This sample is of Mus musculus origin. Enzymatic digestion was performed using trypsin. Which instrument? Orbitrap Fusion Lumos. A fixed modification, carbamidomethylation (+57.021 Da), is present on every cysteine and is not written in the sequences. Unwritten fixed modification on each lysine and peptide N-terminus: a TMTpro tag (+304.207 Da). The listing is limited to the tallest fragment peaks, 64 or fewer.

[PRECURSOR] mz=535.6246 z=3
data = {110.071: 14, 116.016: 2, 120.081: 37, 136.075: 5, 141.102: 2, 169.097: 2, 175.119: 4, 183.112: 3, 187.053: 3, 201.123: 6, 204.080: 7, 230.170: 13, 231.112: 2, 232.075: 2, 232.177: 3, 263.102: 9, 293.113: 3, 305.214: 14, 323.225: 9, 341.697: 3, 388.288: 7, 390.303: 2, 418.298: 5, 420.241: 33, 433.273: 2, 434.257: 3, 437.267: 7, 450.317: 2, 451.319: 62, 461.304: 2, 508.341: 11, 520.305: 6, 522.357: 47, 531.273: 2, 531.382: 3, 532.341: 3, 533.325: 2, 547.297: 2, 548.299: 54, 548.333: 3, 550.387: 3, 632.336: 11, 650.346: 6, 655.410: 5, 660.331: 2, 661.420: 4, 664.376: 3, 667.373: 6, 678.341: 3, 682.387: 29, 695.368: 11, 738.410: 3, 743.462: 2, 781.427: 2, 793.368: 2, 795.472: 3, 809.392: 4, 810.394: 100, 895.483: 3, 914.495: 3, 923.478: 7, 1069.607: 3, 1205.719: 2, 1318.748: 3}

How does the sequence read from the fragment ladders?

Precursor m/z 535.6246 at 3+ works out to 1603.852 Da neutral mass.

Beginning at water plus a proton (19.018), read the y ions from the C-terminus:
y1 451.319: +432.301 = K(+304.21)
y2 522.357: +71.038 = A
y3 682.387: +160.030 = C(+57.02)
y4 795.472: +113.085 = L/I
What is left from the last y ion to MH+: 809.39 = an unassigned stretch

b series | from N-terminus | start H+ (1.007):
b1 420.241: +419.234 = D with the terminal +304.21
b2 548.299: +128.058 = Q
b3 695.368: +147.069 = F
b4 810.394: +115.026 = D
b5 923.478: +113.084 = L/I
From the last b ion to the whole peptide (MH+ - H2O): 663.37 = an unassigned stretch

The match is DQFDICAK (calculated mass 1603.853 Da). The masses do not tell L from I, so that choice is not read from the ladders.

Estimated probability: 99%
Explained peaks: 810.394 b4, 451.319 y1, 548.299 b2, 522.357 y2, 120.081 Imm-F, 420.241 b1, 682.387 y3, 305.214 cleaved tag, 695.368 b3, 263.102 int FD, 923.478 b5, 204.080 int CA-CO, 520.305 a2, 667.373 a3, 678.341 b3-NH3, 664.376 y3-H2O, 341.697 y3(2+), 895.483 a5, 795.472 y4, 793.368 b4-NH3, 232.075 int CA, 531.273 b2-NH3